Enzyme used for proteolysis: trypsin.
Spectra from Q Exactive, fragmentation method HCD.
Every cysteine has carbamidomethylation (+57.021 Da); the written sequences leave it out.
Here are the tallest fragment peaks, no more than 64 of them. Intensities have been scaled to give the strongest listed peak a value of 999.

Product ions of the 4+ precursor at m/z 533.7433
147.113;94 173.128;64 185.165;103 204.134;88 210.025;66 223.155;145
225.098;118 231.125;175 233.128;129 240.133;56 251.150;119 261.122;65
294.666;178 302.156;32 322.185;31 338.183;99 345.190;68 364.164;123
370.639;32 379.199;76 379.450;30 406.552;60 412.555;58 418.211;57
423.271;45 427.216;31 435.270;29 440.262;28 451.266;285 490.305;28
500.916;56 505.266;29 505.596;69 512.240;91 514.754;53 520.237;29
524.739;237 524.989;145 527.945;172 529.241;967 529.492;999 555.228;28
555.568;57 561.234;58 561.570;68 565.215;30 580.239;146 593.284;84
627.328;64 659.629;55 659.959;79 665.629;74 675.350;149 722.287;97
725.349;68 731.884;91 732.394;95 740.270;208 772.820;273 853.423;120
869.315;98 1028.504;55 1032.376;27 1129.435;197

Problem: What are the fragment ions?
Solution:
ion	m/z
y_1+	147.11
y_2+	204.13
y_3+	364.16
y_5+	580.24
y_6+	740.27
y_6++	370.64
y_7+	869.32
y_8+	1032.38
y_9+	1129.44
y_9++	565.22
y_13++	772.82
y_14+++	561.23
y_17+++	665.63
b_2+	225.10
b_3+	338.18
b_4+	451.27
b_5++	294.67
b_6++	345.19
a_4+	423.27
precursor-H2O++++	529.24
precursor-NH3++++	529.49
internal-IH-CO	223.16
internal-PY-CO	233.13
internal-IH	251.15
internal-PY	261.12
y_14+++ M+1	561.57

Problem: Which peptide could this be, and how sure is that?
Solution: HSIIHTGEKPYECSECGK
Estimated confidence: 0.99

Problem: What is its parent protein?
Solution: Zinc finger protein 805 (ZNF805, Q5CZA5), residues 529 to 546 (shared; other genes: 1).

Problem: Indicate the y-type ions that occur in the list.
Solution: y1, y2, y3, y5, y6, y7, y8, y9, y13, y14 and y17.